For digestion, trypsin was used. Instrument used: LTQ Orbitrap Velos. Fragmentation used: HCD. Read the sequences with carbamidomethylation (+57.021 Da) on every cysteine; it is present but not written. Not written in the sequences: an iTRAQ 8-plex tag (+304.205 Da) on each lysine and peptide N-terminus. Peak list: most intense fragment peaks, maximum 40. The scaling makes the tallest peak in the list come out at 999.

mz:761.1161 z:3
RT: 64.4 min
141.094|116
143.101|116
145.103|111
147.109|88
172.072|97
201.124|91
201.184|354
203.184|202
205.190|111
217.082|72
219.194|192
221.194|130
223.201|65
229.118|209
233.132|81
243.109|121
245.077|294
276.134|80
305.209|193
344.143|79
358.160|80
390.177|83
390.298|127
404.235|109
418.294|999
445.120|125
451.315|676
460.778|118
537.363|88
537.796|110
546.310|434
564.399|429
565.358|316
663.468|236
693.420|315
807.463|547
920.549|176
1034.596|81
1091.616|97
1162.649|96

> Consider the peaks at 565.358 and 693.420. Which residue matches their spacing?
It works out to 128.062, which fits glutamine (Q) (residue mass 128.059).

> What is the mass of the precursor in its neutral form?
The value is 2280.326 Da, the product of (m/z − 1.00728) and 3.

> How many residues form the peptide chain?
Length: 15 residues.

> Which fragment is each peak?
NG internal: 172.072
LD-CO internal: 201.124
DE-CO internal: 217.082
LD internal: 229.118
QN internal: 243.109
DE internal: 245.077
FQ internal: 276.134
whole tag: 305.209
DEV internal: 344.143
LDE internal: 358.160
FQN internal: 390.177
a1: 390.298
b1: 418.294
y1: 451.315
a2: 537.363
y2: 564.399
b2: 565.358
y3: 663.468
b3: 693.420
b4: 807.463
b5: 920.549
b6: 1034.596
b7: 1091.616
b8: 1162.649

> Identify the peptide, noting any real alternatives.
IFQNLNGALDEVVLK (0.99)

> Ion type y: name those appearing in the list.
y1, y2 and y3.

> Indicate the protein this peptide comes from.
Multifunctional procollagen lysine hydroxylase and glycosyltransferase LH3 (Plod3, Q5U367, Rattus norvegicus), residues 221 to 235.

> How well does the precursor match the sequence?
The error is -1.7 ppm relative to the theoretical m/z of 761.1174.

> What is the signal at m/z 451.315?
That peak, m/z 451.315, is y1: the last residue (K), charge 1+.